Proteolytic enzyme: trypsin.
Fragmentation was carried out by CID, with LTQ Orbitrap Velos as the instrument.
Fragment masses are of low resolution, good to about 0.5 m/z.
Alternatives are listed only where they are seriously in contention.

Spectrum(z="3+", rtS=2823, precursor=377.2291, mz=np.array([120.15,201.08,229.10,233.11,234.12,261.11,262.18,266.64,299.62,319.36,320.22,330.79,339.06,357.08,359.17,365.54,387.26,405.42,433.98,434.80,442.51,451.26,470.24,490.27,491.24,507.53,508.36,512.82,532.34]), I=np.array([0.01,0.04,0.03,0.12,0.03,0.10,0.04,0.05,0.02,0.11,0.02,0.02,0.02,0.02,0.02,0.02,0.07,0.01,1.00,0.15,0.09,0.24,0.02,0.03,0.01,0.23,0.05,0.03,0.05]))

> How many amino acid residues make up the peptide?
A total of 9 residues.

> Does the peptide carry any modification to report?
No.

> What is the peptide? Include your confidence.
DLQIKPIFR, confident

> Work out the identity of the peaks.
m/z 532.34: y4
m/z 266.64: y4^2+
m/z 330.79: y5^2+ +K
m/z 387.26: y6^2+ +I
m/z 451.26: y7^2+ +Q
m/z 229.10: b2 +DL
m/z 470.24: b4 +QI
m/z 299.62: b5^2+ +K
m/z 201.08: a2

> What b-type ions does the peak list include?
b2, b4 and b5.